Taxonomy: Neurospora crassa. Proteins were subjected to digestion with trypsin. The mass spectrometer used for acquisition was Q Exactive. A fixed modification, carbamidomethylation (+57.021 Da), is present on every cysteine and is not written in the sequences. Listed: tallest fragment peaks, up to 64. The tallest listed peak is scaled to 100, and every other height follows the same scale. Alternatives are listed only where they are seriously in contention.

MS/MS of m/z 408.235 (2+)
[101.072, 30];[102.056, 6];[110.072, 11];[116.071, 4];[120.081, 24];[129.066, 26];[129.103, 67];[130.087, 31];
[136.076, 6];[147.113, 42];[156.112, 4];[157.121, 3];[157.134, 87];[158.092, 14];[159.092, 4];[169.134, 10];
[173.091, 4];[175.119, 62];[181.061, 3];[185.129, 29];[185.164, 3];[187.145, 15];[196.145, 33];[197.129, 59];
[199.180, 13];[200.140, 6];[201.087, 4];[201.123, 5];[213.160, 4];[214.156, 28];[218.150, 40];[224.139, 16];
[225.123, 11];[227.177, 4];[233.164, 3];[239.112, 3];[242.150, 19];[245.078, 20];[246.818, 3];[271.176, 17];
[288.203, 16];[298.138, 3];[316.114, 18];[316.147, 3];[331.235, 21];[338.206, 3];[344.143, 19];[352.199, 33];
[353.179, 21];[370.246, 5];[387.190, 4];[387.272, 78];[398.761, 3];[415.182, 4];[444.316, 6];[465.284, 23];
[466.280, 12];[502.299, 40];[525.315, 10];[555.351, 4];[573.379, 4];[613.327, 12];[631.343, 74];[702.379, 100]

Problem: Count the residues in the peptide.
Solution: The peptide is 7 residues long.

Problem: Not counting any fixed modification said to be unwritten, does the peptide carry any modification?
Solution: No, there is none to report.

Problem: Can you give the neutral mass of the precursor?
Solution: 814.455 Da, where the mass equals 2 times (m/z − 1.00728).

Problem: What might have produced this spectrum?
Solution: LAEDVLR, near certain, 99%

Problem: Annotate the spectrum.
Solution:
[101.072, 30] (?);[102.056, 6] (imm. E);[110.072, 11] (?);[116.071, 4] (?);[120.081, 24] (?);[129.066, 26] (?);[129.103, 67] (?);[130.087, 31] (?);
[136.076, 6] (?);[147.113, 42] (?);[156.112, 4] (?);[157.121, 3] (?);[157.134, 87] (a2);[158.092, 14] (y1-NH3);[159.092, 4] (?);[169.134, 10] (?);
[173.091, 4] (int. AE-CO);[175.119, 62] (y1);[181.061, 3] (?);[185.129, 29] (b2);[185.164, 3] (int. VL-CO);[187.145, 15] (?);[196.145, 33] (?);[197.129, 59] (?);
[199.180, 13] (?);[200.140, 6] (?);[201.087, 4] (int. AE);[201.123, 5] (?);[213.160, 4] (int. VL);[214.156, 28] (?);[218.150, 40] (?);[224.139, 16] (?);
[225.123, 11] (?);[227.177, 4] (?);[233.164, 3] (?);[239.112, 3] (?);[242.150, 19] (?);[245.078, 20] (int. ED);[246.818, 3] (?);[271.176, 17] (y2-NH3);
[288.203, 16] (y2);[298.138, 3] (?);[316.114, 18] (int. AED);[316.147, 3] (?);[331.235, 21] (?);[338.206, 3] (?);[344.143, 19] (int. EDV);[352.199, 33] (?);
[353.179, 21] (?);[370.246, 5] (y3-NH3);[387.190, 4] (?);[387.272, 78] (y3);[398.761, 3] (?);[415.182, 4] (int. AEDV);[444.316, 6] (?);[465.284, 23] (?);
[466.280, 12] (?);[502.299, 40] (y4);[525.315, 10] (?);[555.351, 4] (?);[573.379, 4] (?);[613.327, 12] (y5-H2O);[631.343, 74] (y5);[702.379, 100] (y6)

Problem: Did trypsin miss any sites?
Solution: Missed sites: 0.

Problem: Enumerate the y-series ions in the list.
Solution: y1, y2, y3, y4, y5 and y6.

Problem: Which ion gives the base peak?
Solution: Peak m/z 702.379 -> y6: the last 6 residues (AEDVLR), charge 1+.